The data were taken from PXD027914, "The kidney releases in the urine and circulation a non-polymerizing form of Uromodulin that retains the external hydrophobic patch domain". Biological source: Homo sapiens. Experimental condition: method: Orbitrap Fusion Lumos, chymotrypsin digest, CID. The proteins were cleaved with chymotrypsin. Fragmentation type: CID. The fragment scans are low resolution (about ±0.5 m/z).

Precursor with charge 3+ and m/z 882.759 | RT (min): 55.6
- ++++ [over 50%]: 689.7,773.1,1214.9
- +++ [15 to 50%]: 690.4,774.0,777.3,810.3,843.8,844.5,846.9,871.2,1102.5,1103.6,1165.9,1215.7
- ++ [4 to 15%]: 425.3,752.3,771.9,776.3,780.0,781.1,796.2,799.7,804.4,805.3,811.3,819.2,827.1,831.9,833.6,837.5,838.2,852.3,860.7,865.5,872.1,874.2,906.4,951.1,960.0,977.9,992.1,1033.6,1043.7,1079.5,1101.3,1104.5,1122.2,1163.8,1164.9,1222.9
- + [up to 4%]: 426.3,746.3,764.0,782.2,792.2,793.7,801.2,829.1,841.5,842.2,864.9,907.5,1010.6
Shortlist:
1. TTDPTVRRQEC[Carbamidomethyl]SIPVC[Carbamidomethyl]GQDQVTV (prob. 0.90)
Elemental formula: C107H180N34O40S2
Calculated mass: 2645.2537 Da
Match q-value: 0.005
Protein match: Prothrombin (F2, P00734)
Protein's organism: Homo sapiens
Cleavage: one end was not made by the enzyme
Order taken from the database: T1-I13, P14-V15, Q20-V21
Fragment assignments: 689.7 -> y6+ | 746.3 -> y7+ | 906.4 -> y8+ | 1102.5 -> y10+ | 773.1 -> b13++ | 871.2 -> b15++ | 951.1 -> b16++ | 1043.7 -> b18++ | 1101.3 -> b19++ | 1214.9 -> b21++ | 810.3 -> b21+++ | 843.8 -> b22+++ | 777.3 -> y20+++ or b20+++ | 1164.9 -> b20++ or y20++ | 1103.6 -> y10+ iso1